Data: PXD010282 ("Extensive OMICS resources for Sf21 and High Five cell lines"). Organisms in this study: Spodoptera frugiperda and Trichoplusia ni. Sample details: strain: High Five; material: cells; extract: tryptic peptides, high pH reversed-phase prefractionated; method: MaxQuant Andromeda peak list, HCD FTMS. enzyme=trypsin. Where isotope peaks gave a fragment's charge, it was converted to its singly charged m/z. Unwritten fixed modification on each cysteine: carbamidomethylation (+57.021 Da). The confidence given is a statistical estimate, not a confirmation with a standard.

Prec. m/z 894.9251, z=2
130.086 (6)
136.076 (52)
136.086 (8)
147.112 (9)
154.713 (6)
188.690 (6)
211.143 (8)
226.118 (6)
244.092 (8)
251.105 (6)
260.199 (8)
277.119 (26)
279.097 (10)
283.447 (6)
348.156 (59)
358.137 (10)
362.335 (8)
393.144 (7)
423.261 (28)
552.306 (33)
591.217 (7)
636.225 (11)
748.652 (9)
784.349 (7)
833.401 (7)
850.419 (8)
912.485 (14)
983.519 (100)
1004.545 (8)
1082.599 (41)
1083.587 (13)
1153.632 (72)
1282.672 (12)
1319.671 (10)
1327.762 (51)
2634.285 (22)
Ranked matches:
  YDNNEAVANFVEYLK (near certain, 99%)
Calculated monoisotopic mass: 1787.8366 Da | Intensity explained: 61% | Cleavages seen: 11 of 14 | Observed mass: 1787.836 Da
Ions assigned:
130.086: y1-NH3
136.076: imm Y
147.112: y1
244.092: internal NE
251.105: a2
260.199: y2
279.097: b2
358.137: internal NNE
393.144: b3
423.261: y3
552.306: y4
636.225: b5
912.485: y7
983.519: y8
1082.599: y9
1153.632: y10
1282.672: y11